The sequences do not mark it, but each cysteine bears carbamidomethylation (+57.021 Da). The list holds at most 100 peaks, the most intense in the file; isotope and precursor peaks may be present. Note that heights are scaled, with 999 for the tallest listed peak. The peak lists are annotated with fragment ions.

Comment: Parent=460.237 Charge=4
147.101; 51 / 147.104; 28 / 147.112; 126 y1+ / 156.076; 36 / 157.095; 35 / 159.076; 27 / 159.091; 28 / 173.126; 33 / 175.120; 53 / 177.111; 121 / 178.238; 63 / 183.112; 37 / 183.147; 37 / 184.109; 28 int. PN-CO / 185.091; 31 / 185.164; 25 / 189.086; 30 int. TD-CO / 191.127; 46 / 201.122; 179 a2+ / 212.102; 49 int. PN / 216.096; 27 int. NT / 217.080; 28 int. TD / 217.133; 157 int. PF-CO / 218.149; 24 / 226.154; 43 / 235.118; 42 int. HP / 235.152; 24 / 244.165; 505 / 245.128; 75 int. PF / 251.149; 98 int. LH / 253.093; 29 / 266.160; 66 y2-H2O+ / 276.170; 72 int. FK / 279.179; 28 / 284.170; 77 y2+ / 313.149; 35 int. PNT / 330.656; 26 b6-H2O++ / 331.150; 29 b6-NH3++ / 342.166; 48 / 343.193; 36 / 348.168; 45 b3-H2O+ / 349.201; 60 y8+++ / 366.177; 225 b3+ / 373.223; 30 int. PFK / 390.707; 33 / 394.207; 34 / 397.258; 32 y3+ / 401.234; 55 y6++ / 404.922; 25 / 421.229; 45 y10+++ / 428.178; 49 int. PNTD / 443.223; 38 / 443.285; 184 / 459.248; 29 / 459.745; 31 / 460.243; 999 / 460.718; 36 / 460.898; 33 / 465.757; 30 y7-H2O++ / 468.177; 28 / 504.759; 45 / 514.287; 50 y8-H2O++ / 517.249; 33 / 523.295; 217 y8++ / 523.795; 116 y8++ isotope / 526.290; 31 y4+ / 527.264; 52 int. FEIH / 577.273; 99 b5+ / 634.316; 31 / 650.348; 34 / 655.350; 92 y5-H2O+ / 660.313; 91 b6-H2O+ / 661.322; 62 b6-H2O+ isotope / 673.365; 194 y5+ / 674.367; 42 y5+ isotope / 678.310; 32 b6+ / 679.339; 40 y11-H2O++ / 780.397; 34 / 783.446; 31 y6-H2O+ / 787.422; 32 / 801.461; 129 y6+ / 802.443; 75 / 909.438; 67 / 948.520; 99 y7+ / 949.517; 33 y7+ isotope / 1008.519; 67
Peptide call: DLHPNTDPFKFEIHK
Reliability: 99%
Could also be: none
Formula: C85H124N22O24
Bonds covered: 11 of 14
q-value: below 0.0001
Protein: Cadherin-13 (Cdh13, Q9WTR5)
Residues: 610-624
Protein's organism: Mus musculus
Precursor neutral mass: 1836.919 Da
Stretches of unproven order: D1-H3, P4-N5

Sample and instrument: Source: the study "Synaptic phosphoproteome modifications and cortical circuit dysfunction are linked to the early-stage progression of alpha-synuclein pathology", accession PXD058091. The sample was prepared from Mus musculus. Sample details: strain: C57; material: sensorimotor cortex homogenate; treatment: alpha-synuclein preformed fibrils; time: 3 months post-injection; extract: phosphopeptide enrichment (PolyMAC). The digest was prepared with trypsin. Data were collected with HCD fragmentation on Orbitrap Fusion Lumos.